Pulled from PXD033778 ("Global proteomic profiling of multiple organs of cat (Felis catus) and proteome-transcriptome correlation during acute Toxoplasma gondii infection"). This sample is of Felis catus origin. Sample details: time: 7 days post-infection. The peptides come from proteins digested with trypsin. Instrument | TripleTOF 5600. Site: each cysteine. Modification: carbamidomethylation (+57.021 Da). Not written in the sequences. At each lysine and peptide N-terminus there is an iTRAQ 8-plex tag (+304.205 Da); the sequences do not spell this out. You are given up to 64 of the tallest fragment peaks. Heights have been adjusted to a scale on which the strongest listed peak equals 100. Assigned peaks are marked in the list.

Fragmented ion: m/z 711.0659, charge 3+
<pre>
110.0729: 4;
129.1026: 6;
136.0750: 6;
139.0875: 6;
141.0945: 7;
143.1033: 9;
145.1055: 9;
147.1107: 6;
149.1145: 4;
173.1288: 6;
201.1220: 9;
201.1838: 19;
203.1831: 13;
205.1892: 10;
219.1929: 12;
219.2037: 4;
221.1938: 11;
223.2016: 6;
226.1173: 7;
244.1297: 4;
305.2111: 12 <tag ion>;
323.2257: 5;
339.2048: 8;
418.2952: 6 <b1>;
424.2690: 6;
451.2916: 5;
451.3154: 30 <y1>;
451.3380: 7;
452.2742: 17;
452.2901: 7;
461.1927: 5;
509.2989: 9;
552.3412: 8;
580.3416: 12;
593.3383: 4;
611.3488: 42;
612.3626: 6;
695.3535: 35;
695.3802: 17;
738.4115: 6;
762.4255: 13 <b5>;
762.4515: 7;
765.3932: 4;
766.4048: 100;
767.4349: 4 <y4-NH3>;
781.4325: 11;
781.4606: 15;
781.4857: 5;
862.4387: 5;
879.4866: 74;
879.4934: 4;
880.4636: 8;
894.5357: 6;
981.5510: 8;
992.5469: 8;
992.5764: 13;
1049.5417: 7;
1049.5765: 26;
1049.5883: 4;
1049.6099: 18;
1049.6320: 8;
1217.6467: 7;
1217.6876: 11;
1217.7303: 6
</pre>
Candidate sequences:
- LTGADPIFIDADFK, weak